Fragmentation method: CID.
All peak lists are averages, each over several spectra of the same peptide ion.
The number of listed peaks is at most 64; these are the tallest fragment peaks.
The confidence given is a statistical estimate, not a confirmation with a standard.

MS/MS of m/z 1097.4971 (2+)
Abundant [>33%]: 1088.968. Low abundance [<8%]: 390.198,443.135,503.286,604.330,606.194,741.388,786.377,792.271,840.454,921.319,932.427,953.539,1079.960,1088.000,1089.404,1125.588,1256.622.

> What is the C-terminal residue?
Arginine, symbol R.

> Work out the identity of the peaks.
  390.198 y3+
  503.286 y4+
  604.330 y5+
  741.388 y6+
  840.454 y7+
  953.539 y8+
  1125.588 y10+
  1256.622 y11+
  786.377 y13++
  932.427 y15++
  443.135 b4-NH3+
  606.194 b5-NH3+
  792.271 b6-NH3+
  921.319 b7-NH3+
  1088.968 precursor-NH3++

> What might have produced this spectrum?
QSDEYWEMGDIVHTLTNR - confident, 99%

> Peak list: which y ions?
y3, y4, y5, y6, y7, y8, y10, y11, y13 and y15.

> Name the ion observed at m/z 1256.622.
What appears at m/z 1256.622 is y11+, namely the last 11 residues (MGDIVHTLTNR), charge 1+.